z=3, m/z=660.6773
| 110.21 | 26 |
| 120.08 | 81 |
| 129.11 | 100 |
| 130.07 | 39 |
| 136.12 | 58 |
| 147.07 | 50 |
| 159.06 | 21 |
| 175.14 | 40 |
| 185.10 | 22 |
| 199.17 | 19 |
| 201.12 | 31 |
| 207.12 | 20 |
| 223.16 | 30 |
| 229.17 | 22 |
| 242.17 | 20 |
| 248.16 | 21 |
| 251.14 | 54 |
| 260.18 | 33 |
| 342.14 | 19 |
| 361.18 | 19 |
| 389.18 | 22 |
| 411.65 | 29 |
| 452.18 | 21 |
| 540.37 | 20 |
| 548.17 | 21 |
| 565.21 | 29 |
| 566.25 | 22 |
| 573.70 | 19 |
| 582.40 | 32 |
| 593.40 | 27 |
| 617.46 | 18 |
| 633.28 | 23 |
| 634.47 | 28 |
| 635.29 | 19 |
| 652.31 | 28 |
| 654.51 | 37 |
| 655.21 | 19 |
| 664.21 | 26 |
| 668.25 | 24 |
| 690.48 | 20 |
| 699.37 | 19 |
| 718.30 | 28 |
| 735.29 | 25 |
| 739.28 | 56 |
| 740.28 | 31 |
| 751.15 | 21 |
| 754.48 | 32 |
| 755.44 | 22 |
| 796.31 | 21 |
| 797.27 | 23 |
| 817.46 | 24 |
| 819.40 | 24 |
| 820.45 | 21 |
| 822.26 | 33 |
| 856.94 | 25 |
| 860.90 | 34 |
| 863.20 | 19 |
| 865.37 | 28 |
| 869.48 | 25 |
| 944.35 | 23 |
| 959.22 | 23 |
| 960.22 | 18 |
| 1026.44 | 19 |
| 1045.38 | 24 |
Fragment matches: 129.11 (y(1)-H2O) | 136.12 (imm(Y)) | 147.07 (y(1)) | 223.16 (a(2)) | 242.17 (y(2)-H2O) | 251.14 (b(2)) | 260.18 (y(2)) | 361.18 (b(3)-H2O) | 389.18 (y(3)) | 548.17 (b(5)-NH3) | 565.21 (b(5)) | 582.40 (b(10)(2+)) | 617.46 (y(5)) | 664.21 (b(6)) | 718.30 (y(6) or b(7)-NH3) | 735.29 (b(7)) | 796.31 (b(14)(2+)) | 817.46 (y(7)) | 860.90 (b(15)(2+)) | 865.37 (y(15)(2+)) | 1026.44 (b(9))
Possible peptides:
#1 HLQDAVAQYHVTVEELK 99%
Error: -0.6 ppm
Bonds covered: 10 of 16

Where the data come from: Organisms in this study: Drosophila melanogaster and Homo sapiens. Cleaved with trypsin. The spectra were recorded on Orbitrap Fusion. Fragment m/z values are accurate only to about 0.5.